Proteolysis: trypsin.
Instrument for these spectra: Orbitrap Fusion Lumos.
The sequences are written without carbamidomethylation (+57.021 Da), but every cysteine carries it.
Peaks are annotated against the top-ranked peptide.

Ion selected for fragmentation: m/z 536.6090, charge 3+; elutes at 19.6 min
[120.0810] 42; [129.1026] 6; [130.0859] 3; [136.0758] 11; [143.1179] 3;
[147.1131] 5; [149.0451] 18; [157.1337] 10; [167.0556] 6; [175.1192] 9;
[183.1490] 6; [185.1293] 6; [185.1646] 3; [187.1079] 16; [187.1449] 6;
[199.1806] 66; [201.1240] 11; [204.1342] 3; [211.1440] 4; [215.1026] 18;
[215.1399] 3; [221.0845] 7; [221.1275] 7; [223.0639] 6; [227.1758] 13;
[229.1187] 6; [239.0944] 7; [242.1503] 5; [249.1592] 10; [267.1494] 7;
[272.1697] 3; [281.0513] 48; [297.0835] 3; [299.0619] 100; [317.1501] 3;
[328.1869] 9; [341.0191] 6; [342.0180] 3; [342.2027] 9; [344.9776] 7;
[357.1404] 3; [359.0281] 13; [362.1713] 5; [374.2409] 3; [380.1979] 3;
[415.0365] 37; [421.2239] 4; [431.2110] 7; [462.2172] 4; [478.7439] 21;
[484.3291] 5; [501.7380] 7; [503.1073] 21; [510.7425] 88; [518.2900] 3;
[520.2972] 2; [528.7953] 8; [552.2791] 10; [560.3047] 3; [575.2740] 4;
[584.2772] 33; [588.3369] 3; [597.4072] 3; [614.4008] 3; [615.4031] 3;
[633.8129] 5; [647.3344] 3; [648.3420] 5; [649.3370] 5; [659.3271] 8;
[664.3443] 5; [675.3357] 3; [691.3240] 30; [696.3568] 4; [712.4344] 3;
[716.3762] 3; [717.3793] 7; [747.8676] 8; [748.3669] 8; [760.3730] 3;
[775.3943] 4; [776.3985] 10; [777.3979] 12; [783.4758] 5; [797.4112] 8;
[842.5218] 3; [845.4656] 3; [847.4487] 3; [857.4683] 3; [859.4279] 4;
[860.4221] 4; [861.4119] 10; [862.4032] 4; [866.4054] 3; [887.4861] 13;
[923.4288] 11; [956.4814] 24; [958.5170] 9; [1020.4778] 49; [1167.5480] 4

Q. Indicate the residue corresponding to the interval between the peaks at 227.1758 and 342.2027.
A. The peaks are 115.0269 apart, matching aspartate (D) with residue mass 115.0269.

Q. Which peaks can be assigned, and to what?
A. y1 +R at 175.1192, y3 +M(ox)V at 421.2239, y5 +KD at 664.3443, y7 +SD at 866.4054, y8 +G at 923.4288, y8(2+) at 462.2172, y9 +P at 1020.4778, y9(2+) at 510.7425, y10 +F at 1167.5480, y10(2+) at 584.2772, y11(2+) +V at 633.8129, y12(2+) +D at 691.3240, y13(2+) +I at 747.8676, b2 +II at 227.1758, b3 +D at 342.2027, b5 +VF at 588.3369, y8-CH4SO at 859.4279, y9-CH4SO at 956.4814, y9-CH4SO(2+) at 478.7439, y9-H2O(2+) at 501.7380, y10-CH4SO(2+) at 552.2791, y10-H2O(2+) at 575.2740, y12-CH4SO(2+) at 659.3271, a2 at 199.1806, IDV internal at 328.1869, PGSD internal at 357.1404, DVF internal at 362.1713, imm. F at 120.0810, y13(2+) iso1 at 748.3669

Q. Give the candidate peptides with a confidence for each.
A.
1) IIDVFPGSDKDM(ox)VR, confident

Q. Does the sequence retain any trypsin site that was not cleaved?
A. Yes; the enzyme missed 1, after K10.

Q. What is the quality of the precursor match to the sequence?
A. The m/z calculates to 536.6081, so the error is +1.7 ppm.

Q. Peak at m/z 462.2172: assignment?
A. The ion observed at m/z 462.2172 is y8(2+). It represents the last 8 residues (GSDKDMVR), charge 2+.

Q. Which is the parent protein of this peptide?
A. Twitching motility protein PilT (VC_0462, Q9KUQ3), residues 240 to 253.